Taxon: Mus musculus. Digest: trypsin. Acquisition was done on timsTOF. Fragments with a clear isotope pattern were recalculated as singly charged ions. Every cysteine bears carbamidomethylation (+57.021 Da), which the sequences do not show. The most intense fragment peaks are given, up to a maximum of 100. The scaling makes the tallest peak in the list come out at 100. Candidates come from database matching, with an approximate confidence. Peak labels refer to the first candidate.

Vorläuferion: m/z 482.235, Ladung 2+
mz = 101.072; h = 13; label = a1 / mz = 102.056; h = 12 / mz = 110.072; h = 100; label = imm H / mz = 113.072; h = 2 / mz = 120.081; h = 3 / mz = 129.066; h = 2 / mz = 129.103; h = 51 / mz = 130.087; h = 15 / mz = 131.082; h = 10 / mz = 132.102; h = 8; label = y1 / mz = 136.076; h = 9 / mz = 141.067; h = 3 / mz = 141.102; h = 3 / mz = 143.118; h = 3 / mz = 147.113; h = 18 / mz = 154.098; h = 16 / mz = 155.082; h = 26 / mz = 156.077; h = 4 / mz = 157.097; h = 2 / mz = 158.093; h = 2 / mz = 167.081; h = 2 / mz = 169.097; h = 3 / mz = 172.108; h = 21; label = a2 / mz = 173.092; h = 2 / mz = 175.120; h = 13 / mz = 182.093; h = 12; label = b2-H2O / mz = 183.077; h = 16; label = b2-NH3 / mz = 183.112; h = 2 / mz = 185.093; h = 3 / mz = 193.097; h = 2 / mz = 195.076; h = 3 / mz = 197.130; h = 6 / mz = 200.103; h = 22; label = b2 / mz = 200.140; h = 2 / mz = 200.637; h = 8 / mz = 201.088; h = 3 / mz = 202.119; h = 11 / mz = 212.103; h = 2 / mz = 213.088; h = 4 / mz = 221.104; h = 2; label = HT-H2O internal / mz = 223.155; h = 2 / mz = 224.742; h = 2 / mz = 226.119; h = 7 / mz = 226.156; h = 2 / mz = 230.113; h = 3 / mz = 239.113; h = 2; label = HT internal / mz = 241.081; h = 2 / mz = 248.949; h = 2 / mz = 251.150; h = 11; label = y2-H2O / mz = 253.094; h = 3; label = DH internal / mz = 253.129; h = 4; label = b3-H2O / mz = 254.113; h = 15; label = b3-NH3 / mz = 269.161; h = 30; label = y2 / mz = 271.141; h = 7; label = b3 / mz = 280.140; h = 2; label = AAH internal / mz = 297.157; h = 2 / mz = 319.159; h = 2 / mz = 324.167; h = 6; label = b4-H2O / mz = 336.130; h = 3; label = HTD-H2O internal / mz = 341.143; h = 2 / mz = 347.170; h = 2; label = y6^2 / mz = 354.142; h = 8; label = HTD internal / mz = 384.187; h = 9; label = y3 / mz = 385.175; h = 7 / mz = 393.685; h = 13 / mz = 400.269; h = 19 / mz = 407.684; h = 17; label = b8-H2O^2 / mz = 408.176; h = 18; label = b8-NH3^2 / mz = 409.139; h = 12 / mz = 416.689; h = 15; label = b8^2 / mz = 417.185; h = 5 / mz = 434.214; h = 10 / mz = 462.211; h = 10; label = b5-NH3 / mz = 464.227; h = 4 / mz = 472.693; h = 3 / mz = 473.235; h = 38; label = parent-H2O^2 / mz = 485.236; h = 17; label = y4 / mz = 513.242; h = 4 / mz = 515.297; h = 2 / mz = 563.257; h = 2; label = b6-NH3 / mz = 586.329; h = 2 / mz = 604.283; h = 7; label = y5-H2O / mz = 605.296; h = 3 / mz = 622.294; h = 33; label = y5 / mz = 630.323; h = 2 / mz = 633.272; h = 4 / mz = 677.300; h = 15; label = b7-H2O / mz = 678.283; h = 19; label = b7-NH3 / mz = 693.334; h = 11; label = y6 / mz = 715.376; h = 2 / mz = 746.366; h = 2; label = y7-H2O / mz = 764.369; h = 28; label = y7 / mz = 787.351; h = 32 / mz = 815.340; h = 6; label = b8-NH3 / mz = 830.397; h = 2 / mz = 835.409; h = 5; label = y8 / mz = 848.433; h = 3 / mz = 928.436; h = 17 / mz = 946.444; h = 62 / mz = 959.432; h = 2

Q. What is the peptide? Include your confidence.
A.
1. QAAAHTDHL (0.99)

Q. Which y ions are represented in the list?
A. y1, y2, y3, y4, y5, y6, y7 and y8.

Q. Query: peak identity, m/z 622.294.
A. For m/z 622.294, the assignment is y5: the last 5 residues (HTDHL), charge 1+.

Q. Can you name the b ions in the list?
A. b2, b3 and b8.

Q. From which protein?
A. MICOS complex subunit Mic60 (Immt, Q8CAQ8), residues 485 to 493.